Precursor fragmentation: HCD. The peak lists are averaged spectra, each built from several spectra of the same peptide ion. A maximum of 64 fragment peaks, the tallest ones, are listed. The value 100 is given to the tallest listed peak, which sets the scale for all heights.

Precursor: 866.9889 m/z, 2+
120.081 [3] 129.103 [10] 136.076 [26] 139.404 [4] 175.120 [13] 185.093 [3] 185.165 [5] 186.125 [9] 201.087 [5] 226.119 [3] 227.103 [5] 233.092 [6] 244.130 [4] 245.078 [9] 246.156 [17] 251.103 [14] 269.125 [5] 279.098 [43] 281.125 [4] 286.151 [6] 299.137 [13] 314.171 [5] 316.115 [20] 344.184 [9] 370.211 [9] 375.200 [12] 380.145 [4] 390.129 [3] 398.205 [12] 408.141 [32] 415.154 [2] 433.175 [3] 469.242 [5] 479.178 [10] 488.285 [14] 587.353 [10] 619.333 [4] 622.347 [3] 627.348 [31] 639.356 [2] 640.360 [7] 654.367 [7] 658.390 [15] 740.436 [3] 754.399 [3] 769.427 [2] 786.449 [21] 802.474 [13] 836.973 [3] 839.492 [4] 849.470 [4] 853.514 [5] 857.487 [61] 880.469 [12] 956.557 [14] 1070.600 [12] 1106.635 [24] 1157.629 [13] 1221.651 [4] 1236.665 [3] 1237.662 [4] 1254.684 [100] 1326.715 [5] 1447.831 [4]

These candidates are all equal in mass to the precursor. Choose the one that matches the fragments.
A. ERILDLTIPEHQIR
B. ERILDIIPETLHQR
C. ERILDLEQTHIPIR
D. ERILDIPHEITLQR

Answer: B (ERILDIIPETLHQR). Matched b and y ion counts: 8 for A, 11 for B, 8 for C and 8 for D.

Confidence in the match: 0.99
Peak identities:
| m/z | ion |
|---|---|
| 627.348 | b5 |
| 1106.635 | y9 |
| 802.474 | y13++ |
| 175.120 | y1 |
| 880.469 | y7 |
| 654.367 | y5 |
| 286.151 | b2 |
| 853.514 | b7 |
| 269.125 | b2-NH3 |
| 1221.651 | y10 |
| 1447.831 | y12 |
| 740.436 | b6 |